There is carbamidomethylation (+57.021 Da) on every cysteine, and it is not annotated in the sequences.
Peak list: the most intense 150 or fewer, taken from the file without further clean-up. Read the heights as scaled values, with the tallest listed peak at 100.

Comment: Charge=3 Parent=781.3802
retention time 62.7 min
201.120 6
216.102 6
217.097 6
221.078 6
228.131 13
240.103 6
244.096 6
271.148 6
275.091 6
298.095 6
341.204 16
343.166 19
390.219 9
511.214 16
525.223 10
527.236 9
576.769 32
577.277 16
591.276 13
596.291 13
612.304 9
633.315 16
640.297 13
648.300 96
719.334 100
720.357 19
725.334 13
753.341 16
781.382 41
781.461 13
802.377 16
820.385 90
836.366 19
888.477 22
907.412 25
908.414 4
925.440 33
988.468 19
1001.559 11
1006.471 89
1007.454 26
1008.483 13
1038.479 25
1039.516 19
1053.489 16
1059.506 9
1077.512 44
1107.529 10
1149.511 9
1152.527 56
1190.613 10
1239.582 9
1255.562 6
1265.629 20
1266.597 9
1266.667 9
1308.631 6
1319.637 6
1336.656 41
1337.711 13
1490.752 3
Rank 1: VNCHLETAINLAWTAGSNNTR, probability 0.90
Precursor mass error: -1.9 ppm
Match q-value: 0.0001
Precursor neutral mass: 2341.119 Da
Order not shown by the fragments: V1-H4, L5-E6, T7-I9, S17-R21
Assignments: 228.131 (int. IN); 298.095 (int. CH); 511.214 (b4); 525.223 (int. NCHL); 576.769 (b10^2); 591.276 (y5); 633.315 (b11^2); 648.300 (y6); 719.334 (y7); 725.334 (a6); 753.341 (b6); 802.377 (y8-H2O); 820.385 (y8); 836.366 (b7-H2O); 907.412 (b8-H2O); 908.414 (b8-H2O 13C); 988.468 (y9-H2O); 1006.471 (y9); 1038.479 (b9); 1059.506 (y10-H2O); 1077.512 (y10); 1152.527 (b10); 1190.613 (y11); 1265.629 (b11); 1319.637 (b12-NH3); 1336.656 (b12)

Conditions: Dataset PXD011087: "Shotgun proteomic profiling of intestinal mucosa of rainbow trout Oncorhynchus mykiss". The analysed material came from Oncorhynchus mykiss. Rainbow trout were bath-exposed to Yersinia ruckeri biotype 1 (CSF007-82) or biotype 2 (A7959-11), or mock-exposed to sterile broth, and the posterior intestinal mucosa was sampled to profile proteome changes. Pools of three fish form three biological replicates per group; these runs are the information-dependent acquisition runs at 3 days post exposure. Experimental condition: material: posterior intestinal mucosa; treatment: mock exposure (sterile tryptic soya broth); time: 3 days post exposure; extract: FASP tryptic digest. Proteins were digested with trypsin. The data come from TripleTOF 5600.